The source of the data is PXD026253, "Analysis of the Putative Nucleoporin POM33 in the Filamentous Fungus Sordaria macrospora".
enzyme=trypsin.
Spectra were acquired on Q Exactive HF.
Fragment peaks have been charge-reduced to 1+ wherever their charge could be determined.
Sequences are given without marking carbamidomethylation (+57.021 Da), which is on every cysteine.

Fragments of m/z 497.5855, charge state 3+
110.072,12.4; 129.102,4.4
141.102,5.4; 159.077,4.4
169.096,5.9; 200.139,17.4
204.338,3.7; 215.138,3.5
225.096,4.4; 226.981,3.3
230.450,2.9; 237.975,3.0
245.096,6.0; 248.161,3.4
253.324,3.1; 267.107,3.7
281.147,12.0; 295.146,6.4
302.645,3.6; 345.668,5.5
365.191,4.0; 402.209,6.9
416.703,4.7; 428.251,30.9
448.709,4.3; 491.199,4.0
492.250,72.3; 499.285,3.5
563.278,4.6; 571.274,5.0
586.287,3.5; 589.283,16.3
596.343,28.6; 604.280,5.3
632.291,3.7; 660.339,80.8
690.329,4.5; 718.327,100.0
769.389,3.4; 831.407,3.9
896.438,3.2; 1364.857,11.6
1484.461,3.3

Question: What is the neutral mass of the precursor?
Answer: The calculation (m/z − 1.00728) × 3 returns 1489.735 Da.

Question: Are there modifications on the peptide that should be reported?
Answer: Yes, list oxidation on M11.

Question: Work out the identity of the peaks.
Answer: 248.161 [y2+]; 492.250 [y4+]; 563.278 [y5+]; 660.339 [y6+]; 365.191 [b3+]; 589.283 [b5+]; 295.146 [b5++]; 718.327 [b6+]; 831.407 [b7+]; 129.102 [y1-H2O+]; 428.251 [y4-CH4SO+]; 499.285 [y5-CH4SO+]; 596.343 [y6-CH4SO+]; 571.274 [b5-H2O+]; 200.139 [a2+]; 690.329 [a6+]; 141.102 [internal PA-CO]; 169.096 [internal PA]; 245.096 [internal PM(+15.99)]; 267.107 [internal HE]; 491.199 [internal HSHE]; 110.072 [immonium H]

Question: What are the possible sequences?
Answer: NLHSHEIPAPM(+15.99)TK
Est. probability: 99%
Also possible: none

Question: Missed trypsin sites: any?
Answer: None.

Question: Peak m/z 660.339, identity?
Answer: The ion y6+ accounts for m/z 660.339: the last 6 residues (PAPMTK), charge 1+.